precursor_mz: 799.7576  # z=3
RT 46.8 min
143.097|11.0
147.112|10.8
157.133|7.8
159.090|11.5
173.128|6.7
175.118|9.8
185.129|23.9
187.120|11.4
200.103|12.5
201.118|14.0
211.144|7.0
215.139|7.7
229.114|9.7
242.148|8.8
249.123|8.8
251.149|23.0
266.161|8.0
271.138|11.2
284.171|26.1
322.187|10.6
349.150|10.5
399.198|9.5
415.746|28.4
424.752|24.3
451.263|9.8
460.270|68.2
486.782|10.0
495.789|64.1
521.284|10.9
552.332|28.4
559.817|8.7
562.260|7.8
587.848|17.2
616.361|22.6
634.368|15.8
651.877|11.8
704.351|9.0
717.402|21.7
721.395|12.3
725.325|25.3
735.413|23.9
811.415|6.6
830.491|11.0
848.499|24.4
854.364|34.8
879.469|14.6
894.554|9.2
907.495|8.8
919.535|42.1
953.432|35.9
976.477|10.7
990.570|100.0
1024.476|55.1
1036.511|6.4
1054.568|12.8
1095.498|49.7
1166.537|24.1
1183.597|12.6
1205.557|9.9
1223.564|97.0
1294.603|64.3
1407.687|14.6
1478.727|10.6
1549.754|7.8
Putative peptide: LHAQALTLAALAGAAAVEYYDHK
Estimated confidence: 99%
PTMs: none | Molecular formula: C109H169N29O32 | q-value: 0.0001 | Source protein: (thale cress) hypothetical protein (At5g27760, A0A178UJ07) | Protein positions: 55-77 | Species: Arabidopsis thaliana | Precursor neutral mass: 2396.251 Da | Order taken from the database: L1-H2, Q4-A5
Marked peaks: 990.57 (b10), 1223.56 (y11), 460.27 (b9++), 1294.60 (y12), 495.79 (b10++), 1024.48 (y8), 1095.50 (y9), 919.54 (b9), 953.43 (y7), 854.36 (y6), 415.75 (b8-H2O++), 552.33 (b11++), 284.17 (y2), 725.33 (y5), 848.50 (b8), 424.75 (b8++), 1166.54 (y10), 735.41 (b7), 185.13 (int AL), 251.15 (b2), 616.36 (b13++), 717.40 (b7-H2O), 587.85 (b12++), 634.37 (b6), 1407.69 (y13), 200.10 (y3++), 651.88 (b14++), 271.14 (int AQA), 830.49 (b8-H2O), 521.28 (b5), 147.11 (y1), 1478.73 (y14), 322.19 (b3), 486.78 (b10-H2O++), 1205.56 (y11-H2O), 451.26 (b9-H2O++), 399.20 (y3), 704.35 (y13++), 242.15 (int LAG), 266.16 (y2-H2O), 1549.75 (y15), 157.13 (int AL-CO), 562.26 (y4), 215.14 (int LT)

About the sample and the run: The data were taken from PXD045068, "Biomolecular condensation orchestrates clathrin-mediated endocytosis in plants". The sample was sourced from Arabidopsis thaliana. Experimental condition: strain: PSB-D; material: cell suspension culture. Peptides were generated by digestion with trypsin. Spectra from Q Exactive.